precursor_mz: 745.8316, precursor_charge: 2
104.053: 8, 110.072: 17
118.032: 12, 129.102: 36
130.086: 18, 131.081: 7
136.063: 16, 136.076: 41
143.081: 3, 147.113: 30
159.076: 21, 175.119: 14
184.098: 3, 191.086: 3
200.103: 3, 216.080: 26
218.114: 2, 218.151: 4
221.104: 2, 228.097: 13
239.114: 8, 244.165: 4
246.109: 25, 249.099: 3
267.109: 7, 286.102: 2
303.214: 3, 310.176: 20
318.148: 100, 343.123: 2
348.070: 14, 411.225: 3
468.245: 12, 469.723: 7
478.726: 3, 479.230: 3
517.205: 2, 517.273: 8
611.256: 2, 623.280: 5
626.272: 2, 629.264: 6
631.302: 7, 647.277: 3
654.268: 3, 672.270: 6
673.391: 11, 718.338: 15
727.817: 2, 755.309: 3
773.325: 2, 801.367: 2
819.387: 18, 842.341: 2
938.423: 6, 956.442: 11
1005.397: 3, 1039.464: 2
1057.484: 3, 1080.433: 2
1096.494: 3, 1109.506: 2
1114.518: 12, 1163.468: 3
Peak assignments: 147.113 -> y1 +K, 310.176 -> y2 +Y, 411.225 -> y3 +T, 468.245 -> y4 +G, 631.302 -> y5 +Y, 718.338 -> y6 +S, 819.387 -> y7 +T, 956.442 -> y8 +H, 478.726 -> y8++, 1057.484 -> y9 +T, 1114.518 -> y10 +G, 623.280 -> y11++ +M, 159.076 -> b2 +TG, 246.109 -> b3 +S, 672.270 -> b7, 773.325 -> b8 +T, 1080.433 -> b11 +SYG, 129.102 -> y1-H2O, 130.086 -> y1-NH3, 801.367 -> y7-H2O, 938.423 -> y8-H2O, 469.723 -> y8-H2O++, 1039.464 -> y9-H2O, 1096.494 -> y10-H2O, 228.097 -> b3-H2O, 517.205 -> b6-H2O, 654.268 -> b7-H2O, 755.309 -> b8-H2O, 842.341 -> b9-H2O, 1005.397 -> b10-H2O, 1163.468 -> b12-H2O, 131.081 -> a2, 218.114 -> a3, 221.104 -> int TH-H2O, 239.114 -> int TH, 104.053 -> imm(M), 110.072 -> imm(H), 136.076 -> imm(Y), 479.230 -> y8++ isotope
Peptide matches:
1) TGSMGTHTSYGTYK, 0.99
Modifications: none
Molecular formula: C63H95N17O23S
Cleavages seen: 12 of 13
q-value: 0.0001
Source protein: Large ribosomal subunit protein mL41 (mrpl27, Q7S5W0)
Protein positions: 32-45
Measured neutral mass: 1489.649 Da
Residues the ladder does not order: T1-G2

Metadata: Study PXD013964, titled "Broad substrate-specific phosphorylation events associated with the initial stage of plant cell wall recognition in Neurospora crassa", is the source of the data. The sample material stems from Neurospora crassa. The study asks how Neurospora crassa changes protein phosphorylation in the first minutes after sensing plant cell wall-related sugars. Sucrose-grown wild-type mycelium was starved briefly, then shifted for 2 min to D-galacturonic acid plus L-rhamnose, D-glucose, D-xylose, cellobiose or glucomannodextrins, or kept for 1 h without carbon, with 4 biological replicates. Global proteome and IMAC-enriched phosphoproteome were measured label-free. Mycelia lysed, reduced, alkylated, trypsin digested, C18 desalted; 200 µg peptides enriched for phosphopeptides by Fe3+-NTA IMAC; label-free LC-MS/MS on Q Exactive (HF) for global and phospho-proteome. Enzyme used for proteolysis: trypsin.